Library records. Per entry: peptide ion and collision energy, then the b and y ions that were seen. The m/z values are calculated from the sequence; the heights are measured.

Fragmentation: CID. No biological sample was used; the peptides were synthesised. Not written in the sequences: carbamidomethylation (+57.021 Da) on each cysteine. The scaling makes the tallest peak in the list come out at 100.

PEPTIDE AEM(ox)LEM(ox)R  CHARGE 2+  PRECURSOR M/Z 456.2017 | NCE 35
BEGIN PEAKS
175.119|19 "y1"
201.087|32 "b2"
322.154|25 "y2"
348.122|31 "b3"
356.162|92 "y5++"
420.683|25 "y6++"
451.197|19 "y3"
461.206|2 "b4"
564.281|71 "y4"
590.249|17 "b5"
711.316|100 "y5"
737.284|17 "b6"
END PEAKS

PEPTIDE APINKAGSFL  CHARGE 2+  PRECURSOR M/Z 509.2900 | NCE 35
BEGIN PEAKS
169.097|6 "b2"
279.170|7 "y2"
282.181|4 "b3"
298.182|1 "b6++"
366.202|1 "y3"
368.703|1 "y7++"
370.208|1 "b8++"
396.224|3 "b4"
423.224|1 "y4"
425.245|13 "y8++"
443.743|20 "b9++"
473.771|100 "y9++"
494.261|5 "y5"
524.319|5 "b5"
595.356|3 "b6"
622.356|8 "y6"
652.378|2 "b7"
736.399|34 "y7"
739.410|6 "b8"
849.483|25 "y8"
886.478|6 "b9"
946.536|1 "y9"
END PEAKS

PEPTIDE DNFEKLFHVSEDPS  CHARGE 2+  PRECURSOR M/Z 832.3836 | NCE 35
BEGIN PEAKS
230.077|1 "b2"
318.130|5 "y3"
377.146|3 "b3"
447.172|1 "y4"
459.204|1 "y8++"
506.188|4 "b4"
515.746|1 "y9++"
516.251|5 "b8++"
534.204|6 "y5"
565.785|6 "b9++"
609.301|3 "b10++"
633.273|6 "y6"
634.283|3 "b5"
644.314|2 "y11++"
673.822|13 "b11++"
717.849|6 "y12++"
731.336|100 "b12++"
747.367|12 "b6"
770.332|27 "y7"
774.870|21 "y13++"
779.862|13 "b13++"
894.436|14 "b7"
917.400|9 "y8"
1030.484|8 "y9"
1031.495|18 "b8"
1130.563|42 "b9"
1158.579|6 "y10"
1217.595|5 "b10"
1287.622|3 "y11"
1346.638|8 "b11"
1434.690|1 "y12"
1461.664|40 "b12"
1548.733|1 "y13"
END PEAKS

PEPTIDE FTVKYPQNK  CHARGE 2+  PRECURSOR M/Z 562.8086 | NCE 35
BEGIN PEAKS
249.123|13 "b2"
261.156|13 "y2"
320.179|1 "b5++"
348.192|3 "b3"
368.705|1 "b6++"
389.214|12 "y3"
389.216|12 "y6++"
432.734|1 "b7++"
438.751|42 "y7++"
476.287|13 "b4"
486.267|73 "y4"
489.274|30 "y8++"
489.756|30 "b8++"
639.350|40 "b5"
649.330|100 "y5"
736.403|2 "b6"
777.425|57 "y6"
864.461|15 "b7"
876.494|40 "y7"
977.541|3 "y8"
978.504|10 "b8"
END PEAKS

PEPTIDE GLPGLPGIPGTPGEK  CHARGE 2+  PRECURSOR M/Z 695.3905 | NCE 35
BEGIN PEAKS
268.166|2 "b3"
276.155|1 "y2"
325.187|3 "b4"
333.177|1 "y3"
343.179|1 "y7++"
430.230|4 "y4"
438.271|35 "b5"
476.759|2 "y10++"
531.277|1 "y5"
533.301|1 "y11++"
535.324|3 "b6"
561.811|1 "y12++"
588.299|1 "y6"
592.345|1 "b7"
610.338|100 "y13++"
666.880|1 "y14++"
685.352|21 "y7"
705.429|13 "b8"
798.436|1 "y8"
802.482|1 "b9"
855.457|1 "y9"
859.504|1 "b10"
952.510|69 "y10"
960.551|4 "b11"
1057.604|1 "b12"
1065.594|1 "y11"
1114.625|1 "b13"
1122.615|1 "y12"
1219.668|1 "y13"
1243.668|1 "b14"
END PEAKS

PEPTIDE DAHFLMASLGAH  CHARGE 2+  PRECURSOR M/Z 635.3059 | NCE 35
BEGIN PEAKS
187.071|1 "b2"
227.114|3 "y2"
278.148|1 "y6++"
284.135|8 "y3"
324.130|27 "b3"
358.165|1 "b6++"
397.219|6 "y4"
400.210|1 "y8++"
437.200|1 "b8++"
471.199|24 "b4"
473.744|1 "y9++"
484.251|15 "y5"
493.742|2 "b9++"
522.253|3 "b10++"
542.274|100 "y10++"
555.289|23 "y6"
577.792|30 "y11++"
584.283|30 "b5"
686.329|37 "y7"
715.323|19 "b6"
786.360|15 "b7"
799.413|52 "y8"
873.392|7 "b8"
946.482|48 "y9"
986.476|3 "b9"
1043.498|8 "b10"
1083.540|1 "y10"
1114.535|17 "b11"
1154.578|1 "y11"
END PEAKS

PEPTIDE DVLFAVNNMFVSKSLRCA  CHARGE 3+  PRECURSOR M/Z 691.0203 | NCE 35
BEGIN PEAKS
215.103|6 "b2"
250.086|1 "y2"
260.139|1 "y4++"
328.187|10 "b3"
406.187|1 "y3"
411.219|3 "y7++"
460.753|4 "y8++"
475.255|8 "b4"
519.271|3 "y4"
534.287|6 "y9++"
546.292|10 "b5"
599.807|3 "y10++"
606.303|7 "y5"
645.361|12 "b6"
656.829|8 "y11++"
713.850|26 "y12++"
733.379|2 "b13++"
734.398|1 "y6"
759.404|3 "b7"
763.384|44 "y13++"
798.903|100 "y14++"
821.430|3 "y7"
833.437|3 "b15++"
872.437|91 "y15++"
873.446|23 "b8"
911.488|2 "b16++"
920.498|4 "y8"
928.979|46 "y16++"
978.513|2 "y17++"
991.503|4 "b17++"
1004.487|1 "b9"
1067.567|2 "y9"
1151.555|1 "b10"
1198.607|1 "y10"
1250.624|1 "b11"
END PEAKS

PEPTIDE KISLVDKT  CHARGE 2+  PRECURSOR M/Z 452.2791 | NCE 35
BEGIN PEAKS
120.066|1 "y1"
242.186|13 "b2"
248.160|21 "y2"
271.189|1 "b5++"
288.174|1 "y5++"
329.218|5 "b3"
331.690|1 "y6++"
363.187|14 "y3"
388.232|1 "y7++"
442.302|10 "b4"
462.256|9 "y4"
541.371|39 "b5"
575.340|9 "y5"
656.398|77 "b6"
662.372|100 "y6"
775.456|68 "y7"
784.493|43 "b7"
END PEAKS

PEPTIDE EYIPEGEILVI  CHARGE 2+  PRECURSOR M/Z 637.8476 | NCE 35
BEGIN PEAKS
231.170|10 "y2"
293.113|19 "b2"
344.254|5 "y3"
406.197|41 "b3"
457.338|17 "y4"
503.250|4 "b4"
586.381|16 "y5"
632.293|1 "b5"
643.403|1 "y6"
689.314|3 "b6"
772.445|3 "y7"
818.357|14 "b7"
869.498|100 "y8"
931.441|12 "b8"
982.582|1 "y9"
1044.525|32 "b9"
1143.593|33 "b10"
1145.645|1 "y10"
END PEAKS

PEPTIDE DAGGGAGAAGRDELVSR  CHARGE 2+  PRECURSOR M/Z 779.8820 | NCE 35
BEGIN PEAKS
244.093|1 "b3"
262.151|1 "y2"
301.114|1 "b4"
358.136|1 "b5"
361.219|1 "y3"
421.199|1 "b11++"
429.173|1 "b6"
466.251|1 "y8++"
474.303|6 "y4"
478.713|1 "b12++"
486.194|1 "b7"
501.770|1 "y9++"
537.289|1 "y10++"
543.234|1 "b13++"
557.231|1 "b8"
565.799|1 "y11++"
599.776|1 "b14++"
601.318|1 "y12++"
603.346|16 "y5"
628.269|1 "b9"
629.829|2 "y13++"
649.310|1 "b15++"
658.339|1 "y14++"
685.290|1 "b10"
686.850|4 "y15++"
692.826|1 "b16++"
718.373|3 "y6"
722.369|100 "y16++"
841.391|5 "b11"
874.474|1 "y7"
931.496|1 "y8"
956.418|14 "b12"
1002.533|1 "y9"
1073.570|1 "y10"
1085.461|5 "b13"
1130.591|1 "y11"
1198.545|2 "b14"
1201.628|1 "y12"
1258.650|1 "y13"
1297.613|3 "b15"
1315.671|1 "y14"
1372.693|1 "y15"
1384.645|2 "b16"
END PEAKS

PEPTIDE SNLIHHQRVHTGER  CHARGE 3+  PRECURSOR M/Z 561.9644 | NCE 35
BEGIN PEAKS
175.119|6 "y1"
181.095|1 "y3++"
202.082|13 "b2"
300.148|1 "y5++"
304.162|1 "y2"
315.166|22 "b3"
349.683|1 "y6++"
361.183|1 "y3"
415.717|1 "b7++"
427.733|13 "y7++"
428.250|13 "b4"
462.231|6 "y4"
491.762|21 "y8++"
493.768|9 "b8++"
543.302|26 "b9++"
565.309|2 "b5"
599.290|9 "y5"
611.831|4 "b10++"
628.821|100 "y10++"
662.355|3 "b11++"
685.363|49 "y11++"
690.866|3 "b12++"
698.358|16 "y6"
702.368|7 "b6"
741.905|22 "y12++"
755.387|38 "b13++"
798.927|1 "y13++"
830.427|2 "b7"
854.459|1 "y7"
986.528|1 "b8"
1085.596|4 "b9"
1323.703|1 "b11"
END PEAKS